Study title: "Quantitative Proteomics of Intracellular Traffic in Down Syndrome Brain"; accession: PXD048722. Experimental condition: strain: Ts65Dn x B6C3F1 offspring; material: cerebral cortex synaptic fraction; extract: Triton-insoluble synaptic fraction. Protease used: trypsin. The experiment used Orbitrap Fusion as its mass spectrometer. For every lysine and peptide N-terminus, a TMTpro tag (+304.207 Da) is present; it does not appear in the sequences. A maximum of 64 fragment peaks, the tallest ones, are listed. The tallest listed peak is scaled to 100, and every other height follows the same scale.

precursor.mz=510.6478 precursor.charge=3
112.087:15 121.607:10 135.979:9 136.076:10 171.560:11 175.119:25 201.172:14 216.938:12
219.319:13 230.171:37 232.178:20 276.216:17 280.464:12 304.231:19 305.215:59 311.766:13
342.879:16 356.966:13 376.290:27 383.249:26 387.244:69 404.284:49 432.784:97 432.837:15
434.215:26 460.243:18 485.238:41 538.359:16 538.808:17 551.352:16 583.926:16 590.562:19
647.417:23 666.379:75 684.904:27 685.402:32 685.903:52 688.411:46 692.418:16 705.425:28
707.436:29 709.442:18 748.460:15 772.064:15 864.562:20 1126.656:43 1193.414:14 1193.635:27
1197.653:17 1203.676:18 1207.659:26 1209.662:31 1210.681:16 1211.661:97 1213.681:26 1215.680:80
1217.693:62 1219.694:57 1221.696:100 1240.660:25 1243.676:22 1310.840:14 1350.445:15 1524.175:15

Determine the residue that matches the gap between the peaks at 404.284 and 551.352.
The separation is 147.068, consistent with phenylalanine (F) at residue mass 147.068.

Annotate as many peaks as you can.
175.119 y1; 383.249 y4²⁺; 864.562 y5; 432.784 y5²⁺; 1126.656 y7; 404.284 b1; 551.352 b2; 666.379 b3; 647.417 y3-NH3; 748.460 y4-NH3; 376.290 a1; 112.087 immonium R-NH3; 305.215 cleaved tag

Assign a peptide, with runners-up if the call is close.
VFDVTKGR [very high]

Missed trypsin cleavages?
Count: 1. Location: after K6.

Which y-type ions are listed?
y1, y4, y5 and y7.